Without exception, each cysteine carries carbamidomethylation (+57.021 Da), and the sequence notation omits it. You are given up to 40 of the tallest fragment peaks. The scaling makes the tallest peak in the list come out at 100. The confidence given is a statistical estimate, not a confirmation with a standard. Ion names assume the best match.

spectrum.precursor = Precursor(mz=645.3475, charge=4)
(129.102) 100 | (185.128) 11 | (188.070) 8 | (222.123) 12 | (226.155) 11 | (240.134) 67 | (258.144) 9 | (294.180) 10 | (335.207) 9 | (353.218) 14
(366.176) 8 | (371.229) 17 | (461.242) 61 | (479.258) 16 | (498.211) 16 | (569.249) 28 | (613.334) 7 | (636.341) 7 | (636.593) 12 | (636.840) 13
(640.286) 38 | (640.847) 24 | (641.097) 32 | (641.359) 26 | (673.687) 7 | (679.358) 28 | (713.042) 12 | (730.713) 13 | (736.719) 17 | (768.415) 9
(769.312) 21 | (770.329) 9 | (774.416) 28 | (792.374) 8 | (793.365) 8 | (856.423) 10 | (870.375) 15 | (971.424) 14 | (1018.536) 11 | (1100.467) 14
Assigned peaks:
- 498.211: y3
- 569.249: y4
- 640.286: y5
- 870.375: y7
- 971.424: y8
- 1100.467: y9
- 792.374: y13 2+
- 856.423: y14 2+
- 1018.536: y17 2+
- 679.358: y17 3+
- 713.042: y18 3+
- 736.719: y19 3+
- 774.416: y20 3+
- 258.144: b2
- 371.229: b3
- 240.134: b2-H2O
- 353.218: b3-H2O
- 640.847: p-H2O 4+
- 185.128: int IA
- 226.155: int PK
- 641.097: p-H2O 4+ M+1
Call: EKIATPKVKNQLKETTEAACRY
Assignment confidence: 99%
Mods: only the fixed ones
Chemical formula: C111H188N32O36S
Monoisotopic mass: 2577.3585 Da
Precursor error: +0.9 ppm
Share of listed intensity explained: 54%
Bond coverage: 12 of 21
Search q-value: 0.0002
Organism: Homo sapiens
Precursor neutral mass: 2577.361 Da
Order taken from the database: E1-K2, P6-V8, N10-K13, T16-E17, C20-Y22

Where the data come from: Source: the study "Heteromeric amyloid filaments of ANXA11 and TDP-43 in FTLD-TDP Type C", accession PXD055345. The origin of the sample is Homo sapiens. Sample conditions: material: prefrontal cortex, sarkosyl-insoluble filament extract; clinical group: FTLD-TDP type C; extract: sarkosyl-insoluble, chymotrypsin digest; fraction: 1. Digestion: chymotrypsin. Acquisition details: instrument Q Exactive Plus, fragmentation HCD.